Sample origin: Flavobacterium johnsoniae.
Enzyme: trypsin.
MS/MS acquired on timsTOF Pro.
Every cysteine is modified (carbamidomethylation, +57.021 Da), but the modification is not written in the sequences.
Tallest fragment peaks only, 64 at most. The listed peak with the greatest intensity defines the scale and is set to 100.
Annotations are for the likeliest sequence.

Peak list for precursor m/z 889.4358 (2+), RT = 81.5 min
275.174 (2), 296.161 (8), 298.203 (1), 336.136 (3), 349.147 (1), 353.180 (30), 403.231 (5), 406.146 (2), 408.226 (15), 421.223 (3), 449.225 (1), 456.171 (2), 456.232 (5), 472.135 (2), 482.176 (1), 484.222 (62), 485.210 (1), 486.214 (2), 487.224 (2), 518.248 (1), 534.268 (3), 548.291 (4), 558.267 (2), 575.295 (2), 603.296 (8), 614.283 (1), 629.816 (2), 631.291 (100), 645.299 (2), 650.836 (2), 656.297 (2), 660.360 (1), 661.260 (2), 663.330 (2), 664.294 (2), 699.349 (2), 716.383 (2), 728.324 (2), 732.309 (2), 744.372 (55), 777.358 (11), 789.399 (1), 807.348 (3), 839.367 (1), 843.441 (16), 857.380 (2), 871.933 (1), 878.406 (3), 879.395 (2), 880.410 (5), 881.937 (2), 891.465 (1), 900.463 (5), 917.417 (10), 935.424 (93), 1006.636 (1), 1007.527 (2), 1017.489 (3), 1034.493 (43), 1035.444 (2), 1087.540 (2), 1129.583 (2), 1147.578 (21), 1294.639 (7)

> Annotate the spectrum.
275.174 [y3] | 296.161 [b3] | 336.136 [internal GMF] | 353.180 [b4] | 403.231 [y4] | 484.222 [b5] | 534.268 [y5] | 603.296 [a6] | 631.291 [b6] | 645.299 [y6-NH3] | 716.383 [a7] | 744.372 [b7] | 777.358 [y7] | 789.399 [y15-H2O²⁺] | 843.441 [b8] | 878.406 [y8] | 900.463 [b9] | 917.417 [y9-H2O] | 935.424 [y9] | 1034.493 [y10] | 1129.583 [y11-H2O] | 1147.578 [y11] | 1294.639 [y12]

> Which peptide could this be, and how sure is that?
[Gln->pyro-Glu]-QALGMFLVGTDQMQAGK (99%)

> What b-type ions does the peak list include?
b3, b4, b5, b6, b7, b8 and b9.

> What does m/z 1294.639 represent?
m/z: 1294.639 | Ion: y12 | Description: the last 12 residues (FLVGTDQMQAGK), charge 1+